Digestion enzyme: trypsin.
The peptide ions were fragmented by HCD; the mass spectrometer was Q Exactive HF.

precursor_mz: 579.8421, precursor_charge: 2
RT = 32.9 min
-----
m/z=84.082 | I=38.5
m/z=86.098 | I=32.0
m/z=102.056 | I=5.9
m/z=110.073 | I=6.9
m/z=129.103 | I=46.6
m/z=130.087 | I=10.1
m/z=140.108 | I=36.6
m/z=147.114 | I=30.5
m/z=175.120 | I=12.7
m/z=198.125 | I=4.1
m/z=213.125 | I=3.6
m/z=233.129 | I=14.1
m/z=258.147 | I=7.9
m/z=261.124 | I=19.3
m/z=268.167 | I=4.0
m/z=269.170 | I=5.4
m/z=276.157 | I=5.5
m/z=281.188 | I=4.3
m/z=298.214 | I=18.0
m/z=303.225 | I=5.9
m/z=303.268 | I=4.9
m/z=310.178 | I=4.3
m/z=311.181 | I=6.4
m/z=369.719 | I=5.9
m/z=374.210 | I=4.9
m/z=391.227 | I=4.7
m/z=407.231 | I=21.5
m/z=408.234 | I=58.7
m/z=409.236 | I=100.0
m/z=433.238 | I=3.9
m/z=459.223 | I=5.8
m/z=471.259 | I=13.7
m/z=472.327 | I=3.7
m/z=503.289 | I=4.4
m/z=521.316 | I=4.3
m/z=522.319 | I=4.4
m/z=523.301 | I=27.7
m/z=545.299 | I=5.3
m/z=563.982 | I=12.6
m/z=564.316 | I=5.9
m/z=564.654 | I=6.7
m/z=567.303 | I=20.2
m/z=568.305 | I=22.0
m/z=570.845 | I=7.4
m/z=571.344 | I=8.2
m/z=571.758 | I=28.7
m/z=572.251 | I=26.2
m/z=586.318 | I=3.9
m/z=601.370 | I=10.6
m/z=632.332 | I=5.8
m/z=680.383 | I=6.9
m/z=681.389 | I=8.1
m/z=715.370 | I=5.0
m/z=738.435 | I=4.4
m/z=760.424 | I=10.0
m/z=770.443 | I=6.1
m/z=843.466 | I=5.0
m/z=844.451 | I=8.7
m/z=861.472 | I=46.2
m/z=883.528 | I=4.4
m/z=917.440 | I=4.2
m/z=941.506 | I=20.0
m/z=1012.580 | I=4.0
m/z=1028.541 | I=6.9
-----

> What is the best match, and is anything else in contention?
LK[Propionyl]TKENLEK (0.90)

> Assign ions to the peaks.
[(84.082, "imm. K-NH3"), (86.098, "imm. L/I"), (102.056, "imm. E"), (129.103, "y1-H2O+"), (130.087, "y1-NH3+"), (147.114, "y1+"), (258.147, "y2-H2O+"), (276.157, "y2+"), (281.188, "b2-NH3+"), (298.214, "b2+"), (503.289, "y4+"), (523.301, "y8++"), (632.332, "y5+"), (760.424, "y6+"), (770.443, "b6+"), (843.466, "y7-H2O+"), (844.451, "y7-NH3+"), (861.472, "y7+"), (883.528, "b7+"), (1012.580, "b8+")]

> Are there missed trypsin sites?
The sequence shows 1: after K4.

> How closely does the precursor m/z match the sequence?
That is an error of +3.5 ppm, since the calculated m/z is 579.8401.

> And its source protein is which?
Caveolae-associated protein 1 (CAVIN1, Q6NZI2), residues 257 to 265.